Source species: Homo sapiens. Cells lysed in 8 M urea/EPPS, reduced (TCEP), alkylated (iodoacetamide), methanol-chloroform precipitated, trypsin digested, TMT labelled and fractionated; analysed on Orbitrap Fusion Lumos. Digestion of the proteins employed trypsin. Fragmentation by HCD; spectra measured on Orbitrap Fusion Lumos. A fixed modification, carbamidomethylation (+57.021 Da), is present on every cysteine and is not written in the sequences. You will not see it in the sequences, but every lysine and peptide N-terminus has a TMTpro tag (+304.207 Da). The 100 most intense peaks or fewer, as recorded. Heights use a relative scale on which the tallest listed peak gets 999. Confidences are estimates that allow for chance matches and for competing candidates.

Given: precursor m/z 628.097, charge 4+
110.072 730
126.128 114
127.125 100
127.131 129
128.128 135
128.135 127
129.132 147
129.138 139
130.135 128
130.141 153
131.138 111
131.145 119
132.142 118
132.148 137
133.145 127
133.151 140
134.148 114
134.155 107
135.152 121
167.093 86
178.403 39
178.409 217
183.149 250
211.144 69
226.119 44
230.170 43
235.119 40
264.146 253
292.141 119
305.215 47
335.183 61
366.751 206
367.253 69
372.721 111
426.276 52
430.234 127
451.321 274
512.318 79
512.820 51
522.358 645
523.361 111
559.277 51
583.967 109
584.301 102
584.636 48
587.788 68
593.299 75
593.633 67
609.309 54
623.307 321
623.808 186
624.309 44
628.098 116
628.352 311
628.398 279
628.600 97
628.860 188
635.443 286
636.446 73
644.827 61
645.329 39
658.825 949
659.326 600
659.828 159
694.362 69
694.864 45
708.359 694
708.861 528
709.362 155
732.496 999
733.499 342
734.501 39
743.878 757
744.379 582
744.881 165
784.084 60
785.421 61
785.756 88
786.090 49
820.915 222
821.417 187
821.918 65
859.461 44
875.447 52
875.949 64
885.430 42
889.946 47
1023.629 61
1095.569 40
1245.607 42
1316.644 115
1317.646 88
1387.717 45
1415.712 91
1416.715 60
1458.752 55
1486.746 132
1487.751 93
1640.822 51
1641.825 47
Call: ARPDDEEGAAVAPGHPLAK [0.99]
Modified residues: only the fixed ones | Molecular formula: C97[13C]14H179N27[15N]4O34 | Monoisotopic mass: 2508.3582 Da | Explained intensity: 86% | Bonds covered: 13 of 18 | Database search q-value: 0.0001 | Protein: Choline/ethanolamine transporter FLVCR1 (FLVCR1, Q9Y5Y0) | Protein positions: 2-20 | Residues the ladder does not order: A1-D4, P13-G14
Annotated peaks:
110.072 immonium H
126.128 tag reporter
127.125 tag reporter
127.131 tag reporter
128.128 tag reporter
128.135 tag reporter
129.132 tag reporter
129.138 tag reporter
130.135 tag reporter
130.141 tag reporter
131.138 tag reporter
131.145 tag reporter
132.142 tag reporter
132.148 tag reporter
133.145 tag reporter
133.151 tag reporter
134.148 tag reporter
134.155 tag reporter
135.152 tag reporter
183.149 int(PL-28)
211.144 int(PL)
226.119 int(APG)
235.119 int(HP)
292.141 int(PGH)
305.215 cleaved tag
366.751 y4(2+)
367.253 y4(2+) isotope
372.721 b4(2+)
430.234 b5(2+)
451.321 y1
512.318 y7(2+)
512.820 y7(2+) isotope
522.358 y2
523.361 y2 isotope
559.277 b7(2+)
587.788 b8(2+)
593.299 b15(3+)
593.633 b15(3+) isotope
623.307 b9(2+)
623.808 b9(2+) isotope
624.309 b9(2+) 2nd isotope
628.098 precursor(4+)
628.352 precursor(4+) isotope
628.600 precursor(4+) 2nd isotope
635.443 y3
636.446 y3 isotope
658.825 b10(2+)
659.326 b10(2+) isotope
659.828 b10(2+) 2nd isotope
708.359 b11(2+)
708.861 b11(2+) isotope
709.362 b11(2+) 2nd isotope
732.496 y4
733.499 y4 isotope
734.501 y4 2nd isotope
743.878 b12(2+)
744.379 b12(2+) isotope
744.881 b12(2+) 2nd isotope
820.915 b14(2+)
821.417 b14(2+) isotope
821.918 b14(2+) 2nd isotope
859.461 b5
1023.629 y7
1245.607 b9
1316.644 b10
1317.646 b10 isotope
1387.717 a11
1415.712 b11
1416.715 b11 isotope
1458.752 a12
1486.746 b12
1487.751 b12 isotope
1640.822 b14
1641.825 b14 isotope